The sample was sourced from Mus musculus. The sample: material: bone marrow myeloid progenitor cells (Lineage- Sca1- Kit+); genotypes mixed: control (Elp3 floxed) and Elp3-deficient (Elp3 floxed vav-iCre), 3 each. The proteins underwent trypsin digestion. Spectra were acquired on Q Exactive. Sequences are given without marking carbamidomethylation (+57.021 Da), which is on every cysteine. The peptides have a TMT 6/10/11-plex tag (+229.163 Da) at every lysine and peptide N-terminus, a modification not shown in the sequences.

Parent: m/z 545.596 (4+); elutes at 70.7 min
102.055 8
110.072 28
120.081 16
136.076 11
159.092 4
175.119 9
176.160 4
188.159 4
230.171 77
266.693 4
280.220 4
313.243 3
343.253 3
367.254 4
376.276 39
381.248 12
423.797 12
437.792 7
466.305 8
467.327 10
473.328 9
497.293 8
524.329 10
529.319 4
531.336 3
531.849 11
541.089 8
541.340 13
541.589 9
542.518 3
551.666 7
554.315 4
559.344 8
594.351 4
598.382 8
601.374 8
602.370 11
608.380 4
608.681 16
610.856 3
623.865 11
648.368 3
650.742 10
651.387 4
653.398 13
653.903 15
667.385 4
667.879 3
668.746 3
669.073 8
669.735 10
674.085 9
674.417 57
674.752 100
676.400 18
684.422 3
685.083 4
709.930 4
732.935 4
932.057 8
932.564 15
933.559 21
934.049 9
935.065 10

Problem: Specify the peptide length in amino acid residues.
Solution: The peptide has 11 residues.

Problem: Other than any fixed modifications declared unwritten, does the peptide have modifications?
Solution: No, there is none to report.

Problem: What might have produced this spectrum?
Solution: {"KSSLGWESLKK": "near certain, 99%"}

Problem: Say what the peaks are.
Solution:
mz,ion
376.276,y1
467.327,y4(2+)
531.849,y5(2+)
653.398,y7(2+)
709.930,y8(2+)
381.248,b3(2+)
437.792,b4(2+)
466.305,b5(2+)
559.344,b6(2+)
623.865,b7(2+)
667.385,b8(2+)
541.089,precursor-H2O(4+)
541.340,precursor-NH3(4+)
102.055,immonium E
159.092,immonium W
230.171,whole tag
541.589,precursor-NH3(4+) 13C
653.903,y7(2+) 13C

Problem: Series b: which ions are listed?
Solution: b3, b4, b5, b6, b7 and b8.

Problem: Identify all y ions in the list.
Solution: y1, y4, y5, y7 and y8.

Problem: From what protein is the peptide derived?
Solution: Bifunctional polynucleotide phosphatase/kinase (Pnkp, Q9JLV6), residues 141 to 151.

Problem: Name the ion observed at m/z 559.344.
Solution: The ion b6(2+) gives the peak at m/z 559.344; it corresponds to the first 6 residues (KSSLGW), charge 2+.